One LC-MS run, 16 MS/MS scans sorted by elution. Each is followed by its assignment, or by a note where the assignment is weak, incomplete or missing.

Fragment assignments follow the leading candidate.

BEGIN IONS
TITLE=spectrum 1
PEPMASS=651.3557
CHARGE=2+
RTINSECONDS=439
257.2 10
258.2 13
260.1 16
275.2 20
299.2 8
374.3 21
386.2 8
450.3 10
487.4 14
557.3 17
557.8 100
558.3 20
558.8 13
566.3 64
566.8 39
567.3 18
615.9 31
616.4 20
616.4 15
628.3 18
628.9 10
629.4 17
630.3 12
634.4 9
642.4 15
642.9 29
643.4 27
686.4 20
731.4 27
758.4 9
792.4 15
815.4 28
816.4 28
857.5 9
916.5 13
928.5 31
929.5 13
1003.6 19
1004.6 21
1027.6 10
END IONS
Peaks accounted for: 275.2 = y2; 374.3 = y3; 487.4 = y4; 616.4 = y5; 731.4 = y6; 916.5 = y7; 1003.6 = y8; 566.3 = y9^2; 615.9 = y10^2; 299.2 = b3; 386.2 = b4; 686.4 = b6; 815.4 = b7; 928.5 = b8; 1027.6 = b9; 257.2 = y2-18; 258.2 = y2-17; 642.4 = p-18^2; 929.5 = b8 13C
Likeliest peptide: AVQSK[Carbamidomethyl]DELVQK
Posterior probability: 75%
Lower-ranked matches: anything else (confidence 25%)

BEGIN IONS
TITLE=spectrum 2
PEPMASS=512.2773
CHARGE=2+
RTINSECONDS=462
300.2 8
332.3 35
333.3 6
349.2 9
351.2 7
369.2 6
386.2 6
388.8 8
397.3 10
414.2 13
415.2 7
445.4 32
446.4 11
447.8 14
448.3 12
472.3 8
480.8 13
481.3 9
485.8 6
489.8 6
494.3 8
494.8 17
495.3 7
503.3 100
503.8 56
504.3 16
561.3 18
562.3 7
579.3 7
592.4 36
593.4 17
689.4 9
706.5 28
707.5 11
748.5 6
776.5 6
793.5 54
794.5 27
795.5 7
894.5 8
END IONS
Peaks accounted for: 332.3 = y2; 445.4 = y3; 592.4 = y4; 706.5 = y5; 793.5 = y6; 397.3 = y6^2; 894.5 = y7; 447.8 = y7^2; 579.3 = b5; 689.4 = y5-17; 776.5 = y6-17; 300.2 = b3-18; 414.2 = b4-18; 561.3 = b5-18; 503.3 = p-18^2; 446.4 = y3 13C; 593.4 = y4 13C; 707.5 = y5 13C; 794.5 = y6 13C
Likeliest peptide: ETSNFIK[Carbamidomethyl]K
Posterior probability: 70%
Lower-ranked matches: anything else (confidence 30%)

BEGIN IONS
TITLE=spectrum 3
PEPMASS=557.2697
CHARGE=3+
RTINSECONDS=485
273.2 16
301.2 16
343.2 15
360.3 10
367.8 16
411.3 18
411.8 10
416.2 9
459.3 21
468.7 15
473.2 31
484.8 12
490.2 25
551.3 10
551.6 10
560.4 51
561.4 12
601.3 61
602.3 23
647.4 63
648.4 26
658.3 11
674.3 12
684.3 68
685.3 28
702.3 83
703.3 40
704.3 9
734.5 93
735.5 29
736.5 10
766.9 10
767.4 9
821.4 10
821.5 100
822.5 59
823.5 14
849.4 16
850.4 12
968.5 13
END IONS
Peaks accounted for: 360.3 = y2; 459.3 = y3; 560.4 = y4; 647.4 = y5; 734.5 = y6; 367.8 = y6^2; 821.5 = y7; 411.3 = y7^2; 968.5 = y8; 484.8 = y8^2; 766.9 = y13^2; 301.2 = b2; 473.2 = b4; 601.3 = b5; 702.3 = b6; 849.4 = b7; 468.7 = b8^2; 684.3 = b6-18; 416.2 = b7-18^2; 273.2 = a2; 674.3 = a6; 551.3 = p-18^3; 561.4 = y4 13C; 602.3 = b5 13C; 648.4 = y5 13C; 703.3 = b6 13C; 735.5 = y6 13C; 822.5 = y7 13C
Likeliest peptide: HYGDQTFSSSTVK[Carbamidomethyl]R
Posterior probability: 75%
Lower-ranked matches: anything else (confidence 25%)

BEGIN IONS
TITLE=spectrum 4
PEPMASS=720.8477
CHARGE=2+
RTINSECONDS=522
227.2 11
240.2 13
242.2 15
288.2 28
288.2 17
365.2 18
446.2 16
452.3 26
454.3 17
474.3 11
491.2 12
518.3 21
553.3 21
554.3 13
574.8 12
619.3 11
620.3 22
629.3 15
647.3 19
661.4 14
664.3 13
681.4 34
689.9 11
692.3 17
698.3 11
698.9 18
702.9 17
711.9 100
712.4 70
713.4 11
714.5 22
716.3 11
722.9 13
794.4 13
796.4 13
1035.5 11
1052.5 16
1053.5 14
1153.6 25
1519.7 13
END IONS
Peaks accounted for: 365.2 = y3; 452.3 = y4; 553.3 = y5; 681.4 = y6; 794.4 = y7; 1052.5 = y9; 1153.6 = y10; 288.2 = b2; 518.3 = b4; 647.3 = b5; 664.3 = y6-17; 1035.5 = y9-17; 661.4 = y11-18^2; 629.3 = b5-18; 619.3 = a5; 711.9 = p-18^2
Likeliest peptide: TK[Carboxymethyl]TEELQTSSMK
Posterior probability: 75%
Lower-ranked matches: anything else (confidence 25%)

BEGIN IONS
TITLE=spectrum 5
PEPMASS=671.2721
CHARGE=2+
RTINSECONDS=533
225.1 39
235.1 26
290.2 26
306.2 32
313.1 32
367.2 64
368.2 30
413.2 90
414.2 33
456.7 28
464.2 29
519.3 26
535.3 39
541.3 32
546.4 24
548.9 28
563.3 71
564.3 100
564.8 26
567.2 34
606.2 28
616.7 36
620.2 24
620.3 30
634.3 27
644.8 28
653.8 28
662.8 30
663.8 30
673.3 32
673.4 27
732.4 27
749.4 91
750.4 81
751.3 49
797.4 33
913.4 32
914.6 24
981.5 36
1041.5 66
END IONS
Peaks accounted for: 306.2 = y2; 563.3 = y4; 634.3 = y5; 749.4 = y6; 456.7 = y7^2; 1041.5 = y8; 546.4 = y4-17; 732.4 = y6-17; 413.2 = b4-17; 414.2 = b4-17 13C
Likeliest peptide: ANDEYDAEQMR
Posterior probability: 99%

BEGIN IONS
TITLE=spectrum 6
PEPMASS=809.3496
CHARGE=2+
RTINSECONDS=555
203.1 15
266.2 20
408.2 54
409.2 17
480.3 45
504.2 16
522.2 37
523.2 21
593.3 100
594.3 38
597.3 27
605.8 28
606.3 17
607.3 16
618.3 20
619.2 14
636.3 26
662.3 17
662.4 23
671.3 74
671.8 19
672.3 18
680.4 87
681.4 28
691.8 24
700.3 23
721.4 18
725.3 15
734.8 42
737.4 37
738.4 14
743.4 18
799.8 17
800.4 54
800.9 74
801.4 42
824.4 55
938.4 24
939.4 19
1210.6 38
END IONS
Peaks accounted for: 408.2 = y4; 522.2 = y5; 636.3 = y6; 938.4 = y10; 266.2 = b2; 480.3 = b4; 593.3 = b5; 680.4 = b6; 824.4 = b8; 1210.6 = b12; 605.8 = b12^2; 671.3 = b13^2; 743.4 = b15^2; 203.1 = y2-17; 504.2 = y5-18; 618.3 = y6-18; 662.4 = b6-18; 737.4 = b7 or y7; 800.4 = p-18^2; 409.2 = y4 13C; 594.3 = b5 13C; 681.4 = b6 13C; 939.4 = y10 13C
Likeliest peptide: HQVDLSGSGTNNMGSN
Posterior probability: 99%

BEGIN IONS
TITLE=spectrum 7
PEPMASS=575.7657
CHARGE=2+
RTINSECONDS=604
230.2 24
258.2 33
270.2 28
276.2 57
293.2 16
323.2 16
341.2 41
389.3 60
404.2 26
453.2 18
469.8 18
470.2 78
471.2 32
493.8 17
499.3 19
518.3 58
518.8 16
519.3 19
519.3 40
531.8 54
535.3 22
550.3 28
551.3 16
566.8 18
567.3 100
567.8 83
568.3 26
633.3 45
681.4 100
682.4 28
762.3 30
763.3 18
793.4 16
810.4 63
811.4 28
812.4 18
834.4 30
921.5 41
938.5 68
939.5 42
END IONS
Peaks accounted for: 276.2 = y2; 389.3 = y3; 518.3 = y4; 681.4 = y5; 810.4 = y6; 938.5 = y7; 469.8 = y7^2; 341.2 = b3; 470.2 = b4; 633.3 = b5; 762.3 = b6; 793.4 = y6-17; 323.2 = b3-18; 453.2 = b4-17; 566.8 = p-18^2; 471.2 = b4 13C; 682.4 = y5 13C; 763.3 = b6 13C; 811.4 = y6 13C; 939.5 = y7 13C
Likeliest peptide: [Delta:H(2)C(2)]-ADQEYEIEK
Posterior probability: 85%
Lower-ranked matches: anything else (confidence 15%)

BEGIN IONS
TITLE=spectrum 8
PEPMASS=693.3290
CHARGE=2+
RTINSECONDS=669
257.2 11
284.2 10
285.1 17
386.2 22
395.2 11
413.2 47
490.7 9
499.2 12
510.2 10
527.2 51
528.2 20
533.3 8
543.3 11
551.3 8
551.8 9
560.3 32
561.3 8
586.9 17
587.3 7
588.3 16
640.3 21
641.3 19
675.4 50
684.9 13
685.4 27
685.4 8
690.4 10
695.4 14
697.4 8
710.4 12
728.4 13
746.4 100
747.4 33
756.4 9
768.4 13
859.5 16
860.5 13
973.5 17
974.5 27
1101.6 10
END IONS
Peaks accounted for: 560.3 = y5; 675.4 = y6; 746.4 = y7; 859.5 = y8; 973.5 = y9; 1101.6 = y10; 551.3 = y10^2; 285.1 = b2; 413.2 = b3; 527.2 = b4; 640.3 = b5; 386.2 = y3-18; 543.3 = y5-17; 728.4 = y7-18; 395.2 = b3-18; 510.2 = b4-17; 499.2 = a4; 257.2 = a2 or y2-18; 528.2 = b4 13C; 561.3 = y5 13C; 747.4 = y7 13C
Likeliest peptide: [Delta:H(2)C(2)]-EEQNIADGVEQK
Posterior probability: 90%

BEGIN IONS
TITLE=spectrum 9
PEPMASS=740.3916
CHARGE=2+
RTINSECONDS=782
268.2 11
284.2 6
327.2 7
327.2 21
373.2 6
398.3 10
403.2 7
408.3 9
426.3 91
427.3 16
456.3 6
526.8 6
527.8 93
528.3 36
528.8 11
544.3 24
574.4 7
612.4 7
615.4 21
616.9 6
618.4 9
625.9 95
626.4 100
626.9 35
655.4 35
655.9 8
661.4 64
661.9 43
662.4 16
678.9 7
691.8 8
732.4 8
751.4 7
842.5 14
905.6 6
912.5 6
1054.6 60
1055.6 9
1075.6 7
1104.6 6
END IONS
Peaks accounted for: 544.3 = y5; 615.4 = y6; 842.5 = y8; 1054.6 = y10; 527.8 = y10^2; 625.9 = y12^2; 661.4 = y13^2; 327.2 = b4; 426.3 = b5; 751.4 = b8; 616.9 = y12-18^2; 408.3 = b5-18; 398.3 = a5; 427.3 = b5 13C; 1055.6 = y10 13C
Likeliest peptide: SAAPVPDINAPQTAK
Posterior probability: 99%

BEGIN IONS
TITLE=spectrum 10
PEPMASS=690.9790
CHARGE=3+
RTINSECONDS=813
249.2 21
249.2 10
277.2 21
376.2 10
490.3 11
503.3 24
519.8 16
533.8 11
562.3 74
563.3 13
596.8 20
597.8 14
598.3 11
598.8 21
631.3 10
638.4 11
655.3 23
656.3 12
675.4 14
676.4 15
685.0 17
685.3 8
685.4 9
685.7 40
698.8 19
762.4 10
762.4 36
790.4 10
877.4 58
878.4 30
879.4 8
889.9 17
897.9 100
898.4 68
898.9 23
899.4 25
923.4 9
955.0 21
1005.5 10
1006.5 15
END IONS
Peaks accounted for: 376.2 = y4; 562.3 = y6; 675.4 = y7; 762.4 = y8; 877.4 = y9; 1005.5 = y10; 503.3 = y10^2; 897.9 = y16^2; 277.2 = b2; 533.8 = b8^2; 655.3 = b10^2; 698.8 = b11^2; 249.2 = a2; 685.0 = p-18^3; 563.3 = y6 13C; 878.4 = y9 13C
Likeliest peptide: YLSEK[Carboxymethyl]SNWQDSIGEDGGK
Posterior probability: 35%
Lower-ranked matches: anything else (confidence 65%)

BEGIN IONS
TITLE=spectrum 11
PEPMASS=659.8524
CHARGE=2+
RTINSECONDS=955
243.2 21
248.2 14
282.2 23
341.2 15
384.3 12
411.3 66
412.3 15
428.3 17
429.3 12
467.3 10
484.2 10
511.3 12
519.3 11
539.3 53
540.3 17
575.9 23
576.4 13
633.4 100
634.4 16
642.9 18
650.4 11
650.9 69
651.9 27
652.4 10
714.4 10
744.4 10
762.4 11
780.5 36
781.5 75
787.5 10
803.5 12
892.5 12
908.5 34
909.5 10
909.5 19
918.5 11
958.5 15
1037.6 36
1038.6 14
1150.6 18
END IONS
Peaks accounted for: 248.2 = y2; 576.4 = y5; 633.4 = y6; 780.5 = y7; 908.5 = y8; 1037.6 = y9; 519.3 = y9^2; 1150.6 = y10; 575.9 = y10^2; 282.2 = b3; 411.3 = b4; 539.3 = b5; 958.5 = b9; 762.4 = y7-18; 511.3 = a5; 650.9 = p-18^2; 412.3 = b4 13C; 540.3 = b5 13C; 634.4 = y6 13C; 909.5 = y8 13C; 1038.6 = y9 13C
Likeliest peptide: PALEQFGTNLTK
Posterior probability: 99%

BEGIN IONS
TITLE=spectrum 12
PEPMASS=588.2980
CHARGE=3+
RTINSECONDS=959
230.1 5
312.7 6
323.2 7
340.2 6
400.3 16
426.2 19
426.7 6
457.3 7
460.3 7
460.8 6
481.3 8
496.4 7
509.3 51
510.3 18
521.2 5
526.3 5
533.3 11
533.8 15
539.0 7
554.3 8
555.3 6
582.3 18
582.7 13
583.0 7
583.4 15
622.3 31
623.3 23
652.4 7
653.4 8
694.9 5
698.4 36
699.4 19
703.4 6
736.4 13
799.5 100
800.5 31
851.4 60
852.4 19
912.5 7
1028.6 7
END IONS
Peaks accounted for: 496.4 = y4; 583.4 = y5; 698.4 = y6; 799.5 = y7; 400.3 = y7^2; 912.5 = y8; 323.2 = b3; 509.3 = b4; 622.3 = b5; 736.4 = b6; 851.4 = b7; 426.2 = b7^2; 533.3 = b9^2; 582.7 = p-18^3; 510.3 = b4 13C; 699.4 = y6 13C; 800.5 = y7 13C; 852.4 = b7 13C
Likeliest peptide: HGQWLNDLTN[Deamidated]SHLVK
Posterior probability: 98%

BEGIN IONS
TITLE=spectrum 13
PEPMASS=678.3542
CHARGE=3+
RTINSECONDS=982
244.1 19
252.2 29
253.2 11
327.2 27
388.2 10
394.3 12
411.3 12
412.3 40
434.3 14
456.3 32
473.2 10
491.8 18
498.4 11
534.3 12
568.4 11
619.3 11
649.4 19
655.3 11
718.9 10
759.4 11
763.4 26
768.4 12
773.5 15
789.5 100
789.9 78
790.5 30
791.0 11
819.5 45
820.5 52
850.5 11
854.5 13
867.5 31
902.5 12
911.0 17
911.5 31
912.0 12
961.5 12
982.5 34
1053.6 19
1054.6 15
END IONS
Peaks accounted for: 534.3 = y4; 649.4 = y5; 819.5 = y7; 982.5 = y8; 491.8 = y8^2; 1053.6 = y9; 619.3 = y11^2; 655.3 = y12^2; 789.5 = y15^2; 911.0 = y17^2; 327.2 = b3; 456.3 = b4; 867.5 = b9; 434.3 = b9^2; 244.1 = y2-18; 850.5 = b9-17; 768.4 = a8; 1054.6 = y9 13C
Likeliest peptide: IVNEPTAAAIAYGLDK[Carbamidomethyl]SDK
Posterior probability: 60%
Lower-ranked matches: IVNEPTAAAIAYGLDKSDK[Carbamidomethyl] (confidence 5%); anything else (confidence 35%)
The doubt is over which residue is modified.

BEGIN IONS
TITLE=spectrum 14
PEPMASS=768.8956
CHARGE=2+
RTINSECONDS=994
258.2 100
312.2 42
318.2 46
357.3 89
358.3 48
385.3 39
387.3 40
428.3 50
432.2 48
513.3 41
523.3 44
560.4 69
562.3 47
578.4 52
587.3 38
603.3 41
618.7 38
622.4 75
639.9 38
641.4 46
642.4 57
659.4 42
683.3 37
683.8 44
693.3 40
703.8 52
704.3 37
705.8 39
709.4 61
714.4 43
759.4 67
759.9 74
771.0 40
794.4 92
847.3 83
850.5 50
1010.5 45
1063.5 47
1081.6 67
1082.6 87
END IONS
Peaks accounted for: 622.4 = y6; 794.4 = y8; 1010.5 = y10; 1081.6 = y11; 258.2 = b3; 357.3 = b4; 642.4 = b7; 759.9 = p-18^2
Likeliest peptide: GTVVVADTGDFGSIAK
Posterior probability: 65%
Lower-ranked matches: anything else (confidence 35%)

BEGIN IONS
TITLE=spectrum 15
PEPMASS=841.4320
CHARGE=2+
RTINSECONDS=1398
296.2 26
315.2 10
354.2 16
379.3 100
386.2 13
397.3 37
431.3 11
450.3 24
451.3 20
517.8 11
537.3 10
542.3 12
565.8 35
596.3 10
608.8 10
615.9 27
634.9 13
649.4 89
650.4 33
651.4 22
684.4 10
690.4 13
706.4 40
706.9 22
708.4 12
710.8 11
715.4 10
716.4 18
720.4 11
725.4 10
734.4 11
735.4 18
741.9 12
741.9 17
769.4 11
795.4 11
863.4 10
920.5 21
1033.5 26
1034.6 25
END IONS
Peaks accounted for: 354.2 = y3; 649.4 = y6; 1034.6 = y10; 735.4 = b7; 863.4 = b8; 920.5 = b9; 1033.5 = b10; 431.3 = b4-18; 650.4 = y6 13C
Likeliest peptide: MFLGAQSQGIPVVTAY
Posterior probability: 90%

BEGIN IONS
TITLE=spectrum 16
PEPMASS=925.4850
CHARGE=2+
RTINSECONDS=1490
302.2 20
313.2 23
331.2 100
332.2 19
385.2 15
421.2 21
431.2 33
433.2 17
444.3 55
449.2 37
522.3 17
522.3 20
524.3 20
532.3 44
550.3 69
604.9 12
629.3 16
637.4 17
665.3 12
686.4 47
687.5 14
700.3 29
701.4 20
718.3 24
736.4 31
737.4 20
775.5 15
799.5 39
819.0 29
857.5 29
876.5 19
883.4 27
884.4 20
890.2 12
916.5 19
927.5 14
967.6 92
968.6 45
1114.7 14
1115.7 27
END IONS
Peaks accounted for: 331.2 = y3; 444.3 = y4; 686.4 = y6; 799.5 = y7; 967.6 = y9; 1114.7 = y10; 302.2 = b3; 449.2 = b4; 550.3 = b5; 665.3 = b6; 736.4 = b7; 883.4 = b8; 313.2 = y3-18; 431.2 = b4-18; 532.3 = b5-18; 718.3 = b7-18; 421.2 = a4; 522.3 = a5; 916.5 = p-18^2; 687.5 = y6 13C; 968.6 = y9 13C
Likeliest peptide: VDSFTN[Deamidated]AFPAILEIPSK
Posterior probability: 98%

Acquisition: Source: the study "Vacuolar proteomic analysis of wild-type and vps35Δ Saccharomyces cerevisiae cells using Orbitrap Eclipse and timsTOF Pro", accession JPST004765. Sample: Saccharomyces cerevisiae. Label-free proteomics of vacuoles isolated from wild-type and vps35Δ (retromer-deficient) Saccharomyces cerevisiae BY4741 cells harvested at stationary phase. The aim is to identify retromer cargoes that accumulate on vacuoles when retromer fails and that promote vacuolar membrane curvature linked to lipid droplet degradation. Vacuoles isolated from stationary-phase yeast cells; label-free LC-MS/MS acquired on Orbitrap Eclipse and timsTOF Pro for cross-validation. Recorded for this sample: strain: BY4741; material: isolated vacuoles; genotype: vps35 deletion; time: stationary phase. Proteins were proteolysed with trypsin. The fragment scans are low resolution (about ±0.5 m/z).